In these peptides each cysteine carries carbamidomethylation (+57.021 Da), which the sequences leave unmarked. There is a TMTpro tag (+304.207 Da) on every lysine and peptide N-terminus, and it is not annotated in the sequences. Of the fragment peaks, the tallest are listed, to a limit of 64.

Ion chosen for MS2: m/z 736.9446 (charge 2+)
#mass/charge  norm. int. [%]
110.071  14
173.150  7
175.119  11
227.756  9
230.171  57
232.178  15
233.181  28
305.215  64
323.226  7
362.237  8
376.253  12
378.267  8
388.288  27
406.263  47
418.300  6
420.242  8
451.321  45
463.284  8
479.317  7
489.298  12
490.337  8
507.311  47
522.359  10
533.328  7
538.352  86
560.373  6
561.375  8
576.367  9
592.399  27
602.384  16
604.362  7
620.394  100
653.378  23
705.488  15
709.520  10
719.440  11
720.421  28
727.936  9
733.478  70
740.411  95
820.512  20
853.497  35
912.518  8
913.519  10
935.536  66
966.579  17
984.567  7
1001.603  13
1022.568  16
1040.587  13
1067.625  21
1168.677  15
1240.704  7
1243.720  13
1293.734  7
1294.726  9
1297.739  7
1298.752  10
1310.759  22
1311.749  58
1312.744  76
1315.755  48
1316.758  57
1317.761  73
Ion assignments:
451.321  y1
538.352  y2
653.378  y3
740.411  y4
853.497  y5
966.579  y6
1067.625  y7
406.263  b1
507.311  b2
620.394  b3
733.478  b4
820.512  b5
935.536  b6
1022.568  b7
489.298  b2-H2O
602.384  b3-H2O
378.267  a1
479.317  a2
592.399  a3
705.488  a4
727.936  precursor-H2O++
305.215  tag ion
Best hit: TTLISDSK
How sure: 99%
PTMs: only the fixed ones
Precursor mass error: +0.2 ppm
Matched intensity: 52%
Bonds covered: 7 of 7
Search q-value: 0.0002
Protein match: Golgin subfamily A member 4 (GOLGA4, Q13439)
Protein positions: 2116-2123
Taxon: Homo sapiens
Stretches of unproven order: none

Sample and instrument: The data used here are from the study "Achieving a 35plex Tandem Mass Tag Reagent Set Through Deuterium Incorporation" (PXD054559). The sample is from Homo sapiens. The proteins underwent trypsin digestion. Which fragmentation method? HCD.